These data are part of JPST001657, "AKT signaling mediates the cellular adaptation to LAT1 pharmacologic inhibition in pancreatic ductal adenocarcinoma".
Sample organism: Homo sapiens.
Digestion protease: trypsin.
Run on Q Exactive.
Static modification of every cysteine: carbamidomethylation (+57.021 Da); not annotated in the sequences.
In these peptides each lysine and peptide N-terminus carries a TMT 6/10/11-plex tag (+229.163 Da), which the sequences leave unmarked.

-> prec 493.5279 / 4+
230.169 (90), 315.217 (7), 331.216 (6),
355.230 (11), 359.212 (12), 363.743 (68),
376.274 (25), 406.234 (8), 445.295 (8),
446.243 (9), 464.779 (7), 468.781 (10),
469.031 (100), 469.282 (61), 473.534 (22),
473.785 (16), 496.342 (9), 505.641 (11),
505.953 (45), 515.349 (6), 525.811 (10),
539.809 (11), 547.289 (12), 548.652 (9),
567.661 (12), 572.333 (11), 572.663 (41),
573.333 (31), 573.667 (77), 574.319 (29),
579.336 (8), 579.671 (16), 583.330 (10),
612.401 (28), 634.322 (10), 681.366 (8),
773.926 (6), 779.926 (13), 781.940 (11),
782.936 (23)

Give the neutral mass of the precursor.
From (m/z − 1.00728) × 4 we get 1970.082 Da.

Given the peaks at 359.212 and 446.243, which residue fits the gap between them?
Gap 87.031: serine (S), residue mass 87.032.

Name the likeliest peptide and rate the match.
- ESTSSKS(ph)PPRK	0.90
- ESTSS(ph)KSPPRK	0.05
Same sequence; the site is what is uncertain.

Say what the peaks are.
376.274 -> y1; 315.217 -> y3²⁺; 363.743 -> y4²⁺; 359.212 -> b1; 446.243 -> b2; 547.289 -> b3; 634.322 -> b4; 539.809 -> b6²⁺; 515.349 -> y2-NH3; 612.401 -> y3-NH3; 355.230 -> y4-NH3²⁺; 574.319 -> b7-H3PO4²⁺; 331.216 -> a1; 469.031 -> p-H3PO4⁴⁺; 230.169 -> whole tag; 469.282 -> p-H3PO4⁴⁺+i

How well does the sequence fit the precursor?
From the calculated m/z, 493.5274, an error of +0.9 ppm follows.